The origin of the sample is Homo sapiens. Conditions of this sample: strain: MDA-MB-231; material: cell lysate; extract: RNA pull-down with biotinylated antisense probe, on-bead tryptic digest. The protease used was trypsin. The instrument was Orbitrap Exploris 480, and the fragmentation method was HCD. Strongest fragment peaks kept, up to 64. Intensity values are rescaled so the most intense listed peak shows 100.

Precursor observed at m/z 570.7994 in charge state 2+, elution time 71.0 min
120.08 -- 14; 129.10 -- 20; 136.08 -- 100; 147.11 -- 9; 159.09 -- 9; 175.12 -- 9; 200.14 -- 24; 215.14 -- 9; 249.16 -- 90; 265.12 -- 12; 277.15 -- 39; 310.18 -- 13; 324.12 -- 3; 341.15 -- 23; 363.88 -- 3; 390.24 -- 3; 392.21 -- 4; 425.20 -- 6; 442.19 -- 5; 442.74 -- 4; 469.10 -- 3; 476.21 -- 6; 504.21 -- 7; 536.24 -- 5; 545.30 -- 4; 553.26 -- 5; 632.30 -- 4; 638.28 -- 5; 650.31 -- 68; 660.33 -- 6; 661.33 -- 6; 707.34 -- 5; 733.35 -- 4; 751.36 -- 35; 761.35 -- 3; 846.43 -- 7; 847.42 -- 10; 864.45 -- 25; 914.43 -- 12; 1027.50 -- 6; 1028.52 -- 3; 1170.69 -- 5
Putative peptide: LYLTPQDYK (0.99)
PTMs: none
Calculated monoisotopic mass: 1139.5863 Da
Precursor mass error: -1.8 ppm
Bonds covered: 8 of 8
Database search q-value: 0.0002
Source protein: Acetyl-CoA carboxylase 1 (ACACA, Q13085)
Position in protein: 1751-1759
Order taken from the database: none
Peaks accounted for: y1-H2O at 129.10; Imm-Y at 136.08; y1 at 147.11; int(LT) at 215.14; a2 at 249.16; b2 at 277.15; y2 at 310.18; int(PQD) at 341.15; b3 at 390.24; y3 at 425.20; int(TPQD) at 442.19; int(PQDY) at 504.21; y4-NH3 at 536.24; y4 at 553.26; y5-H2O at 632.30; y5 at 650.31; y6-H2O at 733.35; y6 at 751.36; y7-H2O at 846.43; y7-NH3 at 847.42; y7 at 864.45; y8 at 1027.50